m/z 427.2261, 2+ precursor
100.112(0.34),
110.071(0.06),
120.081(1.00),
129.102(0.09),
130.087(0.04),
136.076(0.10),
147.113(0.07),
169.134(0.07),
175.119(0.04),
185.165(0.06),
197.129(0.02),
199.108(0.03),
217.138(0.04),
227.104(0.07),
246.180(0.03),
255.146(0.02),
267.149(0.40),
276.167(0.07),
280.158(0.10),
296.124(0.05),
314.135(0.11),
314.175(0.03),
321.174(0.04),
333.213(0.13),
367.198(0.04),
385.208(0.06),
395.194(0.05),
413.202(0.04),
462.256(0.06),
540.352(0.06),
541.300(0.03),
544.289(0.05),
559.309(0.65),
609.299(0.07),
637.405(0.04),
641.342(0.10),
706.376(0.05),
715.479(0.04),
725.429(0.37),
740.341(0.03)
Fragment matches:
ion	m/z
y1	147.113
y2	246.180
y3	333.213
y4	462.256
y5	559.309
y5(2+)	280.158
y6	706.376
y1-18	129.102
y1-17	130.087
y5-18	541.300
a2	267.149
PE-28 internal	199.108
PE internal	227.104
PES-18 internal	296.124
PES internal	314.135
PESV internal	413.202
imm(F)	120.081
Sequence: FFPESVK, 99%
Modifications: none | Formula: C42H60N8O11 | Monoisotopic mass: 852.4382 Da | Error: -0.6 ppm | Explained intensity: 62% | Backbone bonds with an ion: 6 of 6 | From protein: von Willebrand factor A domain-containing protein 5A (Vwa5a, Q99KC8) | Protein positions: 338-344 | Species: Mus musculus | Observed mass: 852.438 Da

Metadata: The specimen is from Mus musculus. The enzyme used for digestion was trypsin. The mass spectrometer used was Orbitrap Exploris 480, with HCD as the fragmentation method.